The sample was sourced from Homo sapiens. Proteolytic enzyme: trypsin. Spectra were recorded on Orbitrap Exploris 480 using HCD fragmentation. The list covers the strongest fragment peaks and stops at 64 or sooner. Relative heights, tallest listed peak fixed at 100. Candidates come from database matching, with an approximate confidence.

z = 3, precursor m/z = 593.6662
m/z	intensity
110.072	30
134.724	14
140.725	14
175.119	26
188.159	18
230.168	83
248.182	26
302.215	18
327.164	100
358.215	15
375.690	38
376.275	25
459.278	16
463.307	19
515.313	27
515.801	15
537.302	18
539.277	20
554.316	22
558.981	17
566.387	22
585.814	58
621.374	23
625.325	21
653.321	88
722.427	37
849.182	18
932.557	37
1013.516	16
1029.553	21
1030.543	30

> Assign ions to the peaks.
imm. H 110.072, tag ion 230.168, b4^2 327.164, b5^2 375.690, y1 376.275, y2 463.307, y8^2 515.313, b3 539.277, y4 621.374, a4 625.325, b4 653.321, y5 722.427, y7 932.557

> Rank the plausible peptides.
  (+229.16)-DHGNPPPLTGTSK(+229.16) - high, 99%

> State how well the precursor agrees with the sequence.
Error +2.2 ppm vs. calculated m/z 593.6649.

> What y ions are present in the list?
y1, y2, y4, y5, y7 and y8.

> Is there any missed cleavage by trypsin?
Zero missed sites.

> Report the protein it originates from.
Kremen protein 1 (KREMEN1, Q96MU8), residues 125 to 137.